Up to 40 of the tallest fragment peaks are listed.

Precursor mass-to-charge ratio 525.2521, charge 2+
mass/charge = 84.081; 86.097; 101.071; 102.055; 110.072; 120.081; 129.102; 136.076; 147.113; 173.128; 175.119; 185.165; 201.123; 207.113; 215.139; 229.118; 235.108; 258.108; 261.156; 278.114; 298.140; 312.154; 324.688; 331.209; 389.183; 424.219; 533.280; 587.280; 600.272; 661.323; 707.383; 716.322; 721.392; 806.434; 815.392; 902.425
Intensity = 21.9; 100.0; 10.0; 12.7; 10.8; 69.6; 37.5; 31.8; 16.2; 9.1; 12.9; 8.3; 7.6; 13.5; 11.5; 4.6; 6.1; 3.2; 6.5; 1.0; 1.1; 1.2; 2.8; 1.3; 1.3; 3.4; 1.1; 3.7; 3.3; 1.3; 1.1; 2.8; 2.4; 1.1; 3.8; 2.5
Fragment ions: 147.113 = y1 +K, 261.156 = y2 +N, 424.219 = y3 +Y, 587.280 = y4 +Y, 716.322 = y5 +E, 815.392 = y6 +V, 902.425 = y7 +S, 235.108 = b2 +FS, 129.102 = y1-H2O, 207.113 = a2, 84.081 = imm(K-NH3), 102.055 = imm(E), 120.081 = imm(F), 136.076 = imm(Y)
Match: FSVEYYNK, probability 0.99
Mods: none
Chemical formula: C50H68N10O15
Theoretical neutral mass: 1048.4866 Da
Intensity explained: 54%
Order not shown by the fragments: none

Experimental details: The proteins were cleaved with trypsin. The instrument in this experiment was Q Exactive HF.